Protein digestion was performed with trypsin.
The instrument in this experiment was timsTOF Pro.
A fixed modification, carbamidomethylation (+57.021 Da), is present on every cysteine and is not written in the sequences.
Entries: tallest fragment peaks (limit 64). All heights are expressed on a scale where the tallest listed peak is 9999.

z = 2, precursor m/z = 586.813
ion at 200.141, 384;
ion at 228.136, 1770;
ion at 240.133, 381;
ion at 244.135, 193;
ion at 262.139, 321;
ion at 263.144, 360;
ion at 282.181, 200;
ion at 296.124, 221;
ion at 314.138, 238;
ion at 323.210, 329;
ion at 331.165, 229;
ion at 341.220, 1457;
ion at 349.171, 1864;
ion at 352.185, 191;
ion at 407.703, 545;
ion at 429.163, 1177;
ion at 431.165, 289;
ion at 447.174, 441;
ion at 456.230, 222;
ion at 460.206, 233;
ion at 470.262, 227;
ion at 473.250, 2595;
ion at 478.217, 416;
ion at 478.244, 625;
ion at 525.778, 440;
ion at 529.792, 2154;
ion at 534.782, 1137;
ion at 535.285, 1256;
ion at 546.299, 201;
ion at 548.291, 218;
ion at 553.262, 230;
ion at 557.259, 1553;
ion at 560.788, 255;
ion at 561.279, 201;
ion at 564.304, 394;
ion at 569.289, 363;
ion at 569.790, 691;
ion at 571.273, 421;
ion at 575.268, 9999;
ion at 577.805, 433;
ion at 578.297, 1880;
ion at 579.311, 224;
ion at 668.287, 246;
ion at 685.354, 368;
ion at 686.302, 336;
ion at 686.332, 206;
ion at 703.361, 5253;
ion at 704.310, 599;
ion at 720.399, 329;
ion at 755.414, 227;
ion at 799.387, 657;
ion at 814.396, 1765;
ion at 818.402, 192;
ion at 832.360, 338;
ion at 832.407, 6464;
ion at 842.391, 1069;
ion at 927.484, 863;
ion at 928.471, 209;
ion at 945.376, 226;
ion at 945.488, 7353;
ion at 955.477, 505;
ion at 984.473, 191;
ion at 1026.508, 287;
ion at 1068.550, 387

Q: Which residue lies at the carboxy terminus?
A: Lysine, symbol K.

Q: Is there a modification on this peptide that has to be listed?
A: No, none to report.

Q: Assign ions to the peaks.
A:
200.141: a2
228.136: b2
262.139: y2
296.124: int. PES-H2O
314.138: int. PES
323.210: b3-H2O
331.165: y3-H2O
341.220: b3
349.171: y3
352.185: y6++
407.703: y7-H2O++
429.163: int. PESD
460.206: y4-H2O
470.262: b4
473.250: y8++
478.217: y4
529.792: y9++
557.259: y5-H2O
575.268: y5
577.805: p-H2O++
578.297: p-NH3++
685.354: y6-H2O
686.332: y6-NH3
703.361: y6
814.396: y7-H2O
832.407: y7
927.484: y8-H2O
928.471: y8-NH3
945.488: y8
1026.508: b9

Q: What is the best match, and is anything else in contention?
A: NLLEKPESDK
Est. probability: 0.99
Alternatives: -

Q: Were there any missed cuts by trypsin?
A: There are none.

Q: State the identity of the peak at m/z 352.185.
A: m/z: 352.185 | Ion: y6++ | Description: the last 6 residues (KPESDK), charge 2+

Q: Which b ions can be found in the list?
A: b2, b3, b4 and b9.